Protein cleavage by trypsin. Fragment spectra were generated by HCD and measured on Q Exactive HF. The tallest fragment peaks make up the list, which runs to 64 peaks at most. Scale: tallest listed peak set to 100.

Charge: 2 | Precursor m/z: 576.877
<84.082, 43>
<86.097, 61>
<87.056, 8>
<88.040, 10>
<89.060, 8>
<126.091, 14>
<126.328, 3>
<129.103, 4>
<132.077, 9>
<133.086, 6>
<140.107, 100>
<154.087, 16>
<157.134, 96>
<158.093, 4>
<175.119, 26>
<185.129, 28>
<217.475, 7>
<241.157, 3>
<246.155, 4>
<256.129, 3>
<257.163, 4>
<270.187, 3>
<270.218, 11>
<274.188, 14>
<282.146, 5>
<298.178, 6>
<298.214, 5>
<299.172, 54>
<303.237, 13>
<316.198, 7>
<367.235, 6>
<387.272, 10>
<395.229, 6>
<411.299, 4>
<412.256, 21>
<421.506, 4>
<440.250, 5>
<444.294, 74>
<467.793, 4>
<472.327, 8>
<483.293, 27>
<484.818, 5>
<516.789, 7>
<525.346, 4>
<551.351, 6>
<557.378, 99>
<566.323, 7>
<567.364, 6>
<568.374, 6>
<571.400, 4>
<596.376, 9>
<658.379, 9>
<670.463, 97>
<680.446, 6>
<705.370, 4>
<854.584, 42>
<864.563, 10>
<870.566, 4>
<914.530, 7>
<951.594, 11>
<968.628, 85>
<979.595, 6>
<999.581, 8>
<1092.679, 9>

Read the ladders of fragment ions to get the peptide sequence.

In neutral form, the 2+ precursor at m/z 576.877 has a mass of 1151.739 Da.

y series, C-terminal end first, starting from the mass of water plus a proton (19.018):
y1 175.119: +156.101 = R
y2 274.188: +99.069 = V
y3 387.272: +113.084 = L/I
y4 444.294: +57.022 = G
y5 557.378: +113.084 = L/I
y6 670.463: +113.085 = L/I
y 854.584: +184.121 = a gap that fits A + L/I (order open)
y 968.628: +114.044 = N
Step from the final y ion to the whole peptide (MH+): 184.12 = a gap that fits A + L/I (order open)

For the b series, read from the N-terminus and start from a proton (1.007):
b2 185.129: +184.122 = a gap that fits A + L/I (order open)
b3 299.172: +114.043 = N
b 483.293: +184.121 = a gap that fits A + L/I (order open)
b 596.376: +113.083 = L/I

The steps fix <184.122>N<184.121>LLGLVR, where a mass stands for residues that they leave open. Any L could be I.

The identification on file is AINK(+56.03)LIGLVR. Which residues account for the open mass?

Gap 184.122 -> AI (184.121)
Gap 184.121 -> K(+56.03) (184.121)
The peptide's calculated mass is 1151.739 Da.

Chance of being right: 90%
Annotation:
- 86.10: Imm-L/I
- 87.06: Imm-N
- 157.13: a2
- 158.09: y1-NH3
- 175.12: y1
- 185.13: b2
- 257.16: y2-NH3
- 270.22: internal-K(+56.03)L-CO
- 274.19: y2
- 282.15: b3-NH3
- 298.21: internal-K(+56.03)L
- 299.17: b3
- 387.27: y3
- 411.30: internal-K(+56.03)LI
- 412.26: internal-INK(+56.03)
- 444.29: y4
- 483.29: b4
- 484.82: y8²⁺
- 557.38: y5
- 596.38: b5
- 670.46: y6
- 854.58: y7
- 951.59: y8-NH3
- 968.63: y8